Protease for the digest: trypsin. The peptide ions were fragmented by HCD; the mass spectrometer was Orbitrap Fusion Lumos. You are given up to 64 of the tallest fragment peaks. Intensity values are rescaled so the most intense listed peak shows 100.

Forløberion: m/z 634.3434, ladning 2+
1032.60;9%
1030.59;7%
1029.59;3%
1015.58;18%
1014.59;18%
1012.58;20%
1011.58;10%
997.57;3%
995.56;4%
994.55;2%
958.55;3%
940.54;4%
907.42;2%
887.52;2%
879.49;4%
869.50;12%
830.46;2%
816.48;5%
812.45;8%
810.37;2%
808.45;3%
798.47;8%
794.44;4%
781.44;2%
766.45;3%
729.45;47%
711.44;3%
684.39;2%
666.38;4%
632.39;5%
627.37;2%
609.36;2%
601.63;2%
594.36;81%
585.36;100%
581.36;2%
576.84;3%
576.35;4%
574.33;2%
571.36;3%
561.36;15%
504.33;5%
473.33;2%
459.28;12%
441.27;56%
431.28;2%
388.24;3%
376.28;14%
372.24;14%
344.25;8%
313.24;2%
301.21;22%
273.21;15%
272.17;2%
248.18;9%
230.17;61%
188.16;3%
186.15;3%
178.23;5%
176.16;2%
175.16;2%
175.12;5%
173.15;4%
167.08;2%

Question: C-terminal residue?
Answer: The residue is lysine (K).

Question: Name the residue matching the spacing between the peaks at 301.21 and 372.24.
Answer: Taking the difference yields 71.03, in agreement with alanine (A), residue mass 71.04.

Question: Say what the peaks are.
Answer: y1 (376.28) | y2 (504.33) | y3 (561.36) | y4 (632.39) | y5 (729.45) | b1 (301.21) | b2 (372.24) | y6-H3PO4 (798.47) | y7-H3PO4 (869.50) | b3-H3PO4 (441.27) | b5-H3PO4 (609.36) | b6-H3PO4 (666.38) | b7-H3PO4 (794.44) | a1 (273.21) | a2 (344.25) | precursor-H3PO4++ (585.36) | intact tag (230.17)

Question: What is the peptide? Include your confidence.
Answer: {"[+229.1629]-AAS[+79.9663]PAGQK[+229.1629]": "near certain, 99%"}

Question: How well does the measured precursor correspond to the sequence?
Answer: The theoretical m/z is 634.3442, which gives an error of -1.3 ppm.

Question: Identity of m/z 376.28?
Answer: The peak at m/z 376.28 is the ion y1, which here means the last residue (K), charge 1+.

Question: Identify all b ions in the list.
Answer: b1 and b2.